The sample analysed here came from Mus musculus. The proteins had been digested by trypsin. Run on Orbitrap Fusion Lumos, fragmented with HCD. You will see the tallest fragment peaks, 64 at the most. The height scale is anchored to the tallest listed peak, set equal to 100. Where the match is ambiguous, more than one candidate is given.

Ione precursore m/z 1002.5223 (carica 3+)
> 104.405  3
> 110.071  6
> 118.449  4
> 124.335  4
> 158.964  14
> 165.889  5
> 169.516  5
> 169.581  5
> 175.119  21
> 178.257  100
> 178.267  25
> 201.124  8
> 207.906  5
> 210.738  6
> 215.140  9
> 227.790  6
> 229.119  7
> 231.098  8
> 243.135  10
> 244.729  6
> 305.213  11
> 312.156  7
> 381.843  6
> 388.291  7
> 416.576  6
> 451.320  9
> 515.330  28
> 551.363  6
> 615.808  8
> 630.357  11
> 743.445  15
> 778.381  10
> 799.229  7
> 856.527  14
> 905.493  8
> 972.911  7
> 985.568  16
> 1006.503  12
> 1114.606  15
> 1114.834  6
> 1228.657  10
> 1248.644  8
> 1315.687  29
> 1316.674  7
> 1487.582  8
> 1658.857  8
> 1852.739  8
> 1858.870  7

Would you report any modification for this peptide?
Yes (a TMTpro tag on K4).

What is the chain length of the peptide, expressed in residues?
It has 23 residues.

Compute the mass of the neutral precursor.
Evaluating 3 × (m/z − 1.00728) gives 3004.545 Da.

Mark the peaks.
175.119 is y1 +R, 515.330 is y4 +QLV, 630.357 is y5 +D, 743.445 is y6 +L, 856.527 is y7 +L, 985.568 is y8 +E, 1114.606 is y9 +E, 1228.657 is y10 +N, 1315.687 is y11 +S, 1658.857 is y14 +TEL, 243.135 is b2 +LE, 905.493 is b5 +DK[TMTpro]D, 1248.644 is b8 +DLD, 615.808 is b8-H2O++, 215.140 is a2, 305.213 is tag ion

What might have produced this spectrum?
LEDK[TMTpro]DDLDVTELSNEELLDQLVR
Conf.: very strong

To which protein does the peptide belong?
Lamina-associated polypeptide 2, isoforms alpha/zeta (Tmpo, Q61033), residues 103 to 125.

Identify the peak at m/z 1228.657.
mz=1228.657; ion=y10; description=the last 10 residues (NEELLDQLVR), charge 1+